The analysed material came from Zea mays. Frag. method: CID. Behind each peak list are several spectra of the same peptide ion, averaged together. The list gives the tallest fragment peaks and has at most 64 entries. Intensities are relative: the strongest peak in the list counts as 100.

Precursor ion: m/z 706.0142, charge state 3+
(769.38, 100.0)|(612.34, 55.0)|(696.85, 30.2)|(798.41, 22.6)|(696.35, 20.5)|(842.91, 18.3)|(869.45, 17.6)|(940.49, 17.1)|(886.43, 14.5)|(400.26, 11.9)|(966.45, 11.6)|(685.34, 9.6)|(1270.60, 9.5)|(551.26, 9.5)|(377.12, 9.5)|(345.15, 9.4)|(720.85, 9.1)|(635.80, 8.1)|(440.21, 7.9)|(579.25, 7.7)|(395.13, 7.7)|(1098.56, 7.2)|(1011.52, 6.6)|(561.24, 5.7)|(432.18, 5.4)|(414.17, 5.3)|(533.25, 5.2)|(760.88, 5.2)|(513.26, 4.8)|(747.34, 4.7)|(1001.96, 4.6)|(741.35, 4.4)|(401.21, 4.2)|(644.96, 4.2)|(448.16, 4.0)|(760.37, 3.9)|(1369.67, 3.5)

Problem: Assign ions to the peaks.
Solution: 400.26 (y3 +KPR), 612.34 (y5 +PD), 798.41 (y6 +W), 869.45 (y7 +A), 940.49 (y8 +A), 1011.52 (y9 +A), 1098.56 (y10 +S), 1270.60 (y12 +GD), 635.80 (y12++), 1369.67 (y13 +V), 685.34 (y13++), 720.85 (y14++ +A), 769.38 (y15++ +P), 842.91 (y16++ +F), 886.43 (y17++ +S), 966.45 (y18++ +C(cam)), 1001.96 (y19++ +A), 345.15 (b3 +LAC(cam)), 432.18 (b4 +S), 579.25 (b5 +F), 747.34 (b7 +PA), 760.37 (y15-H2O++), 414.17 (b4-H2O), 561.24 (b5-H2O), 551.26 (a5), 377.12 (internal C(cam)SF-H2O), 395.13 (internal C(cam)SF), 440.21 (internal PAVGD), 760.88 (y15-H2O++ isotope)

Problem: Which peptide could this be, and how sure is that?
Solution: LAC(cam)SFPAVGDSAAAWPDKPR (confident, 99%)

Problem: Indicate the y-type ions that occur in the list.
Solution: y3, y5, y6, y7, y8, y9, y10, y12, y13, y14, y15, y16, y17, y18 and y19.